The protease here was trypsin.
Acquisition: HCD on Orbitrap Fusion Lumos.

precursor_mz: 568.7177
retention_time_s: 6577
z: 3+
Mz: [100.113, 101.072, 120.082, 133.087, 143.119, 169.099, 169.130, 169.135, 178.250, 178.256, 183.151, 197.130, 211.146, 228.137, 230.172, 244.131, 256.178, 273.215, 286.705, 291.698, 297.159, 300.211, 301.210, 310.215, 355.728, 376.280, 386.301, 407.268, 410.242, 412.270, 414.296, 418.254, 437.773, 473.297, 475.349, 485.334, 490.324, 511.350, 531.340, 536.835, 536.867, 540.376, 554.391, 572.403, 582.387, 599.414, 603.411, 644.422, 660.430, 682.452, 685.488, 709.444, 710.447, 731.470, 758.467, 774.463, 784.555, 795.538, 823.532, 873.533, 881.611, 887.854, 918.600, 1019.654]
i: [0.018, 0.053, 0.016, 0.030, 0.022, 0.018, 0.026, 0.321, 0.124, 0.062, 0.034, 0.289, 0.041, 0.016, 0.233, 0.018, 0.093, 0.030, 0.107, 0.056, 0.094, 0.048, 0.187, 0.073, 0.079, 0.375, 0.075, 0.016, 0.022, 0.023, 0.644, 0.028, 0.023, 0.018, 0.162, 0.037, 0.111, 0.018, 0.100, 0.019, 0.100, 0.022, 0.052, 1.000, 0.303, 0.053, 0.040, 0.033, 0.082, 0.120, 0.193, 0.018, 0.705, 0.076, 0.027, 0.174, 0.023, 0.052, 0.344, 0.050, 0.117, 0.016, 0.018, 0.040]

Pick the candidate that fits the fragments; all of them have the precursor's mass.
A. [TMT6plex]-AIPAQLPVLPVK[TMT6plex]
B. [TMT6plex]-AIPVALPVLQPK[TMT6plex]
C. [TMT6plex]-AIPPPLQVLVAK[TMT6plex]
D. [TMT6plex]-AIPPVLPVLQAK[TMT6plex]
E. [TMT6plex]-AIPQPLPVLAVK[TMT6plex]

Answer: A

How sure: 99%
What each peak is:
376.280  y(1)
475.349  y(2)
572.403  y(3)
286.705  y(3)^2
685.488  y(4)
784.555  y(5)
881.611  y(6)
301.210  b(1)
414.296  b(2)
511.350  b(3)
582.387  b(4)
710.447  b(5)
823.532  b(6)
1019.654  b(8)
554.391  y(3)-H2O
273.215  a(1)
386.301  a(2)
682.452  a(5)
795.538  a(6)
169.099  internal-PA
169.135  internal-PV-CO
183.151  internal-IP-CO
197.130  internal-PV
211.146  internal-IP
297.159  internal-PAQ
310.215  internal-LPV
407.268  internal-PVLP
410.242  internal-IPAQ
101.072  Imm-Q
230.172  whole tag